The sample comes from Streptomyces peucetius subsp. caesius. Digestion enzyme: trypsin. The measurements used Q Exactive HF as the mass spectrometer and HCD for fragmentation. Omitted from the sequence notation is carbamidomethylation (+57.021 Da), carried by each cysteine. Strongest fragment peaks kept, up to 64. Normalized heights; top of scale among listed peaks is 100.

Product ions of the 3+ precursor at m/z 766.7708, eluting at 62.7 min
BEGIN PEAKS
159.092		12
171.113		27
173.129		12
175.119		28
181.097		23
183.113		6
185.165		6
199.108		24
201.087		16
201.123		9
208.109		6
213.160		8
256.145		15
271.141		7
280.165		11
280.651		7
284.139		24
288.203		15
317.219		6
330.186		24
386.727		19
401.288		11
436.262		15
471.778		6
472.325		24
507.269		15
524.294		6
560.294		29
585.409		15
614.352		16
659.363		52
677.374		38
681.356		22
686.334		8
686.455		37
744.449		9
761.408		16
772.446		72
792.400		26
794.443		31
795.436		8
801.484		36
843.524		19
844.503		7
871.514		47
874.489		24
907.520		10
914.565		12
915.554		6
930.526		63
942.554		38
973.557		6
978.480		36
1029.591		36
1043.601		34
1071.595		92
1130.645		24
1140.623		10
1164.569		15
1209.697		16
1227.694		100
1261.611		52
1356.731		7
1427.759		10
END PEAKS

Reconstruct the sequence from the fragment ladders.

Precursor record: m/z 766.7708 | charge 3+ | neutral mass 2297.291 Da.

The y series goes from the C-terminus, and its starting value is water plus a proton (19.018):
y1 175.119: +156.101 = R
y2 288.203: +113.084 = L/I
y3 401.288: +113.085 = L/I
y4 472.325: +71.037 = A
y5 585.409: +113.084 = L/I
y6 686.455: +101.046 = T
y7 801.484: +115.029 = D
y8 930.526: +129.042 = E
y9 1029.591: +99.065 = V
y10 1130.645: +101.054 = T
y11 1227.694: +97.049 = P
y12 1356.731: +129.037 = E
Delta mass, final y ion to intact peptide (MH+): 941.57 = a stretch of undetermined residues

b-ion ladder, read starting at the N-terminus, from a single proton (1.007):
b? 560.294: +559.287 = a stretch of undetermined residues
b? 659.363: +99.069 = V
b? 772.446: +113.083 = L/I
b? 871.514: +99.068 = V
b? 942.554: +71.040 = A
b? 1071.595: +129.041 = E

The steps fix [559.287 Da]VLVAEPTVEDTLALLR, where a mass stands for residues that they leave open. L stands for leucine or isoleucine, which have the same mass.

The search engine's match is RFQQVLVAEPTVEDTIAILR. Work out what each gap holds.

The gap of 559.287 is RFQQ, calculated 559.287.
Calculated mass 2297.274 Da; observed 2297.291 Da.

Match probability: 0.99
Fragment assignments: VA internal = 171.113 | TV-CO internal = 173.129 | y1 = 175.119 | PT-H2O internal = 181.097 | TV-H2O internal = 183.113 | VL-CO internal = 185.165 | PT internal = 199.108 | AE internal = 201.087 | TV internal = 201.123 | b3-NH3++ = 208.109 | VL internal = 213.160 | b4++ = 280.651 | y2 = 288.203 | b5++ = 330.186 | b6++ = 386.727 | y3 = 401.288 | b7++ = 436.262 | b8++ = 471.778 | y4 = 472.325 | b4 = 560.294 | y5 = 585.409 | y11++ = 614.352 | b5 = 659.363 | y6 = 686.455 | a6 = 744.449 | b6 = 772.446 | y7 = 801.484 | a7 = 843.524 | b7 = 871.514 | y8 = 930.526 | b8 = 942.554 | y9 = 1029.591 | a9 = 1043.601 | b9 = 1071.595 | y10 = 1130.645 | y11 = 1227.694 | y12 = 1356.731